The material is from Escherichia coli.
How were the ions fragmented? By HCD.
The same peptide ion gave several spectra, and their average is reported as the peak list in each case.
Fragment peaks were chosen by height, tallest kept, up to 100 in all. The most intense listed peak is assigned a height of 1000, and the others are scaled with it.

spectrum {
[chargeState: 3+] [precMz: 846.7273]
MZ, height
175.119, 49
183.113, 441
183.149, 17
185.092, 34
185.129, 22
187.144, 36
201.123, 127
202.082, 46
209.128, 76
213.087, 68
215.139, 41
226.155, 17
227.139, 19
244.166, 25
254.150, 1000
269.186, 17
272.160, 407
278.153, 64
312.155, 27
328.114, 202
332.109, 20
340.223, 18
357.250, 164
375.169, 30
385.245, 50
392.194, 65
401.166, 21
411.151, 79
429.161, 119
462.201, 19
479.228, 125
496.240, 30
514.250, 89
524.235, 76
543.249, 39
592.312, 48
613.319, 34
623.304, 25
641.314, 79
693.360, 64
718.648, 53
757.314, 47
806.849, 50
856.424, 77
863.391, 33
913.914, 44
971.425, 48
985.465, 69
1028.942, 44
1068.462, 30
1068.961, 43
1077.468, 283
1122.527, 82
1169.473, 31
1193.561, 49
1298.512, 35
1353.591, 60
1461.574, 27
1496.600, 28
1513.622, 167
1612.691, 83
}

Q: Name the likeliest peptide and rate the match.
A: LSALPDDTLVC[+57.0215]C[+57.0215]AHEYTLSNMK [very strong]

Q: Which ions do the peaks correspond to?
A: 278.15 y2, 392.19 y3, 479.23 y4, 592.31 y5, 693.36 y6, 856.42 y7, 985.47 y8, 1122.53 y9, 1193.56 y10, 1353.59 y11, 1513.62 y12, 757.31 y12^2, 1612.69 y13, 806.85 y13^2, 863.39 y14^2, 913.91 y15^2, 971.43 y16^2, 1028.94 y17^2, 1077.47 y18^2, 201.12 b2, 272.16 b3, 385.25 b4, 375.17 y3-NH3, 462.20 y4-NH3, 1496.60 y12-NH3, 1068.46 y18-H2O^2, 1068.96 y18-NH3^2, 183.11 b2-H2O, 254.15 b3-H2O, 244.17 a3, 357.25 a4, 185.09 internal-PD-CO, 185.13 internal-AL, 187.14 internal-TL-CO, 202.08 internal-SN, 213.09 internal-PD, 215.14 internal-TL, 328.11 internal-PDD, 332.11 internal-DDT, 429.16 internal-PDDT, 641.31 internal-PDDTLV